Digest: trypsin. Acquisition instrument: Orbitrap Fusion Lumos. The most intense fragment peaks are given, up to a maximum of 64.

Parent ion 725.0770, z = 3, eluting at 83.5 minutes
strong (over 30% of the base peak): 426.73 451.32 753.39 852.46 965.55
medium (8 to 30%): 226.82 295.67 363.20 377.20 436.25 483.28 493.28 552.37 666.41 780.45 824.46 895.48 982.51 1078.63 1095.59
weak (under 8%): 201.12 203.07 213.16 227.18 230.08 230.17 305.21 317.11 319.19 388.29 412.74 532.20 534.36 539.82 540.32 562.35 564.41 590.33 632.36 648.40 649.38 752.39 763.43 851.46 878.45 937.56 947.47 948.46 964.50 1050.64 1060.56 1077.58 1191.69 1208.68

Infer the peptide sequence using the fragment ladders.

At charge 3+, a precursor m/z of 725.0770 gives a neutral mass of 2172.209 Da.

y series from the C-terminal end, starting value H2O + H+ (19.018):
y1 451.32: +432.30 = K(+304.21)
y2 552.37: +101.05 = T
y3 666.41: +114.04 = N
y4 780.45: +114.04 = N
y5 895.48: +115.03 = D
y6 982.51: +87.03 = S
y7 1095.59: +113.08 = L/I
y8 1208.68: +113.09 = L/I
From the last y ion to the intact peptide (MH+): 964.54 = an unassigned stretch

Stepping through the b ions from the N-terminus, beginning from a proton (1.007):
b1 436.25: +435.24 = M with the terminal +304.21
b2 493.28: +57.03 = G
b3 590.33: +97.05 = P
b4 753.39: +163.06 = Y
b5 852.46: +99.07 = V
b6 965.55: +113.09 = L/I
b7 1078.63: +113.08 = L/I

The spectrum is assigned to [TMTpro]-MGPYVLIISDNNTK[TMTpro], calculated mass 2172.211 Da. Note that the steps do not separate L from I.

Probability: 0.99
Explained peaks:
internal-IS: 201.12
internal-SD: 203.07
internal-VL: 213.16
internal-LI: 227.18
internal-DN: 230.08
cleaved tag: 305.21
internal-SDN: 317.11
b1: 436.25
y1: 451.32
b2: 493.28
y2-H2O: 534.36
y2: 552.37
b3: 590.33
y3-H2O: 648.40
y3-NH3: 649.38
y3: 666.41
b4: 753.39
y4-NH3: 763.43
y4: 780.45
a5: 824.46
b5: 852.46
y5-NH3: 878.45
y5: 895.48
y6-H2O: 964.50
b6: 965.55
y6: 982.51
a7: 1050.64
y7-H2O: 1077.58
b7: 1078.63
y7: 1095.59
y8: 1208.68